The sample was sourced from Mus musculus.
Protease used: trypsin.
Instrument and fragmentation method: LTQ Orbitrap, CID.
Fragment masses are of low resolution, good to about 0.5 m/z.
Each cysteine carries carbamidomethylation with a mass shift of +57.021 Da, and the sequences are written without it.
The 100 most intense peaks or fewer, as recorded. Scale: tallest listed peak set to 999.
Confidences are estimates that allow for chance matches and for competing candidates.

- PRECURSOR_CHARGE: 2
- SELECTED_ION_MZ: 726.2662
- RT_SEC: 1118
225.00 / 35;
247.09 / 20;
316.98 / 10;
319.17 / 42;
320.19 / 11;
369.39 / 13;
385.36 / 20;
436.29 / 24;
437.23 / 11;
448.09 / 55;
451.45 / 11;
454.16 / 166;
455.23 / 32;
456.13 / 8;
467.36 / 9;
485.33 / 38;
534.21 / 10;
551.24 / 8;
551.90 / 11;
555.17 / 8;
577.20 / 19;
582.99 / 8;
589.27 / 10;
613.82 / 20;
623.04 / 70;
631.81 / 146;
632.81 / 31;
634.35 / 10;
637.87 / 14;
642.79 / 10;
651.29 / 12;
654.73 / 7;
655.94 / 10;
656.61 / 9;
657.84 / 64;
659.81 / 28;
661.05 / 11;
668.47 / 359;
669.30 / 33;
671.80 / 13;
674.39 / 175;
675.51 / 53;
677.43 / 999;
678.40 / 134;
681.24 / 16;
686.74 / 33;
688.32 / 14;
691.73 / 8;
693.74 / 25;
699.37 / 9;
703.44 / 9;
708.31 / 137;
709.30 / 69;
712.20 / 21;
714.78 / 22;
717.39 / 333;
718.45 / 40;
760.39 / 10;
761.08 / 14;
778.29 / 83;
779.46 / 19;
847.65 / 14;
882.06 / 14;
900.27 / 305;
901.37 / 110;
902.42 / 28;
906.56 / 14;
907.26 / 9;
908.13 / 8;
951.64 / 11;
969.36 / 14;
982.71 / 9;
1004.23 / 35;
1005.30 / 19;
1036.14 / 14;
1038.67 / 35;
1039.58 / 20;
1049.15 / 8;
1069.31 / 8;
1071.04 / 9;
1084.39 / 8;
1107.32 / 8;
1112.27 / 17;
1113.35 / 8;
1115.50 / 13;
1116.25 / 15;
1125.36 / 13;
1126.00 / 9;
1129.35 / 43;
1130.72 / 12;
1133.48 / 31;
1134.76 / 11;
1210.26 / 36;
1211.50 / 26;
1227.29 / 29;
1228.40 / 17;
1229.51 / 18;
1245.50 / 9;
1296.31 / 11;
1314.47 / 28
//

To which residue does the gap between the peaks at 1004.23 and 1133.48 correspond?
The interval measures 129.25 and matches glutamate (E), residue mass 129.04.

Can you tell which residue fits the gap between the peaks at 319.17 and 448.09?
The step is 128.92; glutamate (E) has residue mass 129.04 and matches it.

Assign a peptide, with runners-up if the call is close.
* HSCS(+79.97)PEPEEGSR (confident)

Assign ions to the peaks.
225.00 b2+, 319.17 y3+, 448.09 y4+, 454.16 b4-H3PO4+, 455.23 b4-H3PO4+ isotope, 485.33 y9-H3PO4++, 657.84 y11++, 674.39 y6+, 675.51 y6+ isotope, 677.43 parent-H3PO4++, 717.39 parent-H2O++, 778.29 b6+, 779.46 b6+ isotope, 900.27 y8+, 901.37 y8+ isotope, 1004.23 b8+, 1005.30 b8+ isotope, 1129.35 y10-H3PO4+, 1133.48 b9+, 1210.26 y10-NH3+, 1227.29 y10+, 1228.40 y10+ isotope, 1314.47 y11+

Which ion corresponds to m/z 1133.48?
m/z 1133.48 is assigned as b9+, that is, the first 9 residues (HSCSPEPEE), charge 1+.

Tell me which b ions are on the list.
b2, b6, b8 and b9.